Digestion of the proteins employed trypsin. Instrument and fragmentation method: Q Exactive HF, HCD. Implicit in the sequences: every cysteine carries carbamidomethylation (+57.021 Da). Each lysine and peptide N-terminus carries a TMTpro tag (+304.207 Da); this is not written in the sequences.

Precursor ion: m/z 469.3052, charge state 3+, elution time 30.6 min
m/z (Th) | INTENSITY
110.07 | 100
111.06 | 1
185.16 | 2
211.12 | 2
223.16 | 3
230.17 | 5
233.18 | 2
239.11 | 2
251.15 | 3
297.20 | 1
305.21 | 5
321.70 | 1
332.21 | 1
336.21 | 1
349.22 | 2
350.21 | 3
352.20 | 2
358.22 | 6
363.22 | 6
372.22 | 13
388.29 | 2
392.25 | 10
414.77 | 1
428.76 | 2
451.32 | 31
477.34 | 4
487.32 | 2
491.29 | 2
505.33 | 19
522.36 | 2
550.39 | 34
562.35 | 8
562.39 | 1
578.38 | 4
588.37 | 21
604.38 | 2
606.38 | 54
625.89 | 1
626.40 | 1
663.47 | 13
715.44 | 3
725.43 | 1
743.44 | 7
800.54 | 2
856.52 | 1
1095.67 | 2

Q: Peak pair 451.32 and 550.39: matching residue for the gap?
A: The distance between the peaks is 99.07, which fits the residue mass of valine (V), 99.07.

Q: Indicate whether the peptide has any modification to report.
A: The answer is no.

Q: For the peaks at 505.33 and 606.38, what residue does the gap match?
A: The gap amounts to 101.05; the matching residue is threonine (T) at residue mass 101.05.

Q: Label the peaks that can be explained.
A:
y1 +K	451.32
y2 +V	550.39
y3 +L	663.47
y4 +H	800.54
b1 +S	392.25
b2 +L	505.33
b3 +T	606.38
b4 +H	743.44
b4++	372.22
b5 +L	856.52
b5++	428.76
b2-H2O	487.32
b3-H2O	588.37
b4-H2O	725.43
b4-H2O++	363.22
a2	477.34
a3	578.38
a4	715.44
internal-TH-CO	211.12
internal-HL-CO	223.16
internal-TH	239.11
internal-HL	251.15
internal-LTH	352.20
imm. H	110.07
intact tag	305.21

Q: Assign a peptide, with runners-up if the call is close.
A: SLTHLVK (confidence 0.99)